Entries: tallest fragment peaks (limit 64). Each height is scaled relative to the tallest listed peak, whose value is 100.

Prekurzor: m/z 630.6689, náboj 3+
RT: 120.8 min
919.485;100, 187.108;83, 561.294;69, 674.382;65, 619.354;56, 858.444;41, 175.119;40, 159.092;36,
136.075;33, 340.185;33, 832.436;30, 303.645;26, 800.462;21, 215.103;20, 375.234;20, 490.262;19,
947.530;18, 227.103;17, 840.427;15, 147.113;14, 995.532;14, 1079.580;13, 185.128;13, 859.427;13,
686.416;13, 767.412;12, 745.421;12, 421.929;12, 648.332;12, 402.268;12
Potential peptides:
1. EKELMNLISSAIADSLR [0.99]
Precursor error: -4.2 ppm
Backbone bonds with an ion: 8 of 16
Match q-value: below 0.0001
Protein's organism: Streptococcus mutans
Precursor neutral mass: 1888.985 Da
Fragment annotation:
175.119 y1
375.234 y3
490.262 y4
561.294 y5
674.382 y6
745.421 y7
919.485 y9
858.444 b7
840.427 b7-H2O
185.128 internal AI

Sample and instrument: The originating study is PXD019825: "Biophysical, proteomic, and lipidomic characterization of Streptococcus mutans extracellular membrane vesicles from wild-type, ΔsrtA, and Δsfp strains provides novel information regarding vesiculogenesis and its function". Species of origin: Streptococcus mutans serotype C. Experimental condition: material: cytoplasmic membrane; medium: Terleckyj defined medium; genotype: srtA deletion. Protease used: trypsin. Instrument = Q Exactive HF.